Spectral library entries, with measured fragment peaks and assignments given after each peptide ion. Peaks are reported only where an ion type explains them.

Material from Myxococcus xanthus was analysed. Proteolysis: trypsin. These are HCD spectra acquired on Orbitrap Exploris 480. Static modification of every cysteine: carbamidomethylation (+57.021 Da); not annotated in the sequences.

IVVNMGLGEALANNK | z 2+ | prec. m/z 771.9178
986.525 1000 "y10"; 816.420 861 "y8"; 1231.608 537 "y12"
1330.676 406 "y13"; 1117.566 377 "y11"; 446.236 361 "y4"
929.501 255 "y9"; 630.359 231 "y6"; 375.198 223 "y3"
312.229 195 "b3"; 426.270 195 "b4"; 559.319 159 "y5"
763.400 117 "p-NH3^2"; 313.188 104 "VVN internal"; 261.157 103 "y2"
597.307 96 "b6-NH3"; 1214.591 92 "y12-NH3"; 1313.658 89 "y13-NH3"
429.204 82 "y4-NH3"; 258.109 78 "GEA internal"; 416.196 77 "NMGL internal"
303.113 77 "NMG internal"; 969.501 74 "y10-NH3"; 799.400 72 "y8-NH3"
614.333 67 "b6"; 345.159 62 "VNM internal"
Match probability: 99%

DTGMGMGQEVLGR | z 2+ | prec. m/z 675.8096
946.477 1000 "y9"; 758.416 823 "y7"; 256.092 508 "b3-H2O"
274.103 268 "b3"; 889.451 228 "y8"; 345.225 196 "y3"
1134.544 183 "y11"; 573.329 127 "y5"; 1077.508 113 "y10"
667.313 105 "p-H2O^2 M+1"; 666.812 103 "p-H2O^2"; 701.387 101 "y6"
444.289 92 "y4"; 462.161 91 "b5"; 593.203 54 "b6"
539.263 52 "y10^2"; 473.743 47 "y9^2"
Match probability: 99%